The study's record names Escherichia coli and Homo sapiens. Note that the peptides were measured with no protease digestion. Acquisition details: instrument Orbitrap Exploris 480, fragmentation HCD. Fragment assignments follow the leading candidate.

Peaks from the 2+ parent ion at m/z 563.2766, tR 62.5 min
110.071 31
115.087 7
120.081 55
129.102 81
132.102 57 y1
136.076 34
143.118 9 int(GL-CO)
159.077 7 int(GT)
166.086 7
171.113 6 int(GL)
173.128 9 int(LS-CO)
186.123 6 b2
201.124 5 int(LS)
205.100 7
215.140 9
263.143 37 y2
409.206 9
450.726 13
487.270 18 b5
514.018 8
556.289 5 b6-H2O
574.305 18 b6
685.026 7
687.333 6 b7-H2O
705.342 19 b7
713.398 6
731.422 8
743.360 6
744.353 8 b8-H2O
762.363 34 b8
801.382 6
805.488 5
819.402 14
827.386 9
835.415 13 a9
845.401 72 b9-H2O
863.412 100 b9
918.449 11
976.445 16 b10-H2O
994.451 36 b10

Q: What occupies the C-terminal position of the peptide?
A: Leucine or isoleucine, L/I.

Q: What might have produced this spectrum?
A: KGMGLSMGTMI, 99%

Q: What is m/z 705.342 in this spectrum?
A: m/z 705.342, ion b7, the first 7 residues (KGMGLSM), charge 1+.

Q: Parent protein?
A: Proteasome subunit beta type-5 (PSMB5, P28074, Homo sapiens), residues 150 to 160.